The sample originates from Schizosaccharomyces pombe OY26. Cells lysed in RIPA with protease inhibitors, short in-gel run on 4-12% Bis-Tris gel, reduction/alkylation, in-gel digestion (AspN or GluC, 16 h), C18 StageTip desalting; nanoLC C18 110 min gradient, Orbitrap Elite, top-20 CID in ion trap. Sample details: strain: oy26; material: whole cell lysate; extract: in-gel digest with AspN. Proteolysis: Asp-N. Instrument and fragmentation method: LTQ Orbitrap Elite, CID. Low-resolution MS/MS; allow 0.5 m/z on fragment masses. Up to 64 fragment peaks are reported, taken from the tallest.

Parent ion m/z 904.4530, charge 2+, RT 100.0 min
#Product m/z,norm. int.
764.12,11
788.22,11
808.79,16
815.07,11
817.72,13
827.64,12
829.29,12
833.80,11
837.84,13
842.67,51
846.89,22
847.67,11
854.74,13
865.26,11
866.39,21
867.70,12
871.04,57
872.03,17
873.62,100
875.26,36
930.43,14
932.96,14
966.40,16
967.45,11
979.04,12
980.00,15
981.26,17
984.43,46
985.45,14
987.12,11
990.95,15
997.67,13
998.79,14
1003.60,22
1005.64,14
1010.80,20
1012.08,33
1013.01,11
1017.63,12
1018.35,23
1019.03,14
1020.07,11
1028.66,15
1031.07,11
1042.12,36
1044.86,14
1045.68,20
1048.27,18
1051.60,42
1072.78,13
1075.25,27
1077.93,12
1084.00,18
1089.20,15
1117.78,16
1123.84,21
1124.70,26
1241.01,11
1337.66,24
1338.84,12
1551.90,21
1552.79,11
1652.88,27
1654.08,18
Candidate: DLGNYERYLNVTLTH
Certainty: fairly high
Formula: C80H122N22O26; Mass error: +0.8 ppm; Bond coverage: 4 of 14; Observed mass: 1806.891 Da
Fragment matches: 1124.70 is b9, 1337.66 is b11, 1338.84 is b11 13C, 1551.90 is b13, 1552.79 is b13 13C, 1652.88 is b14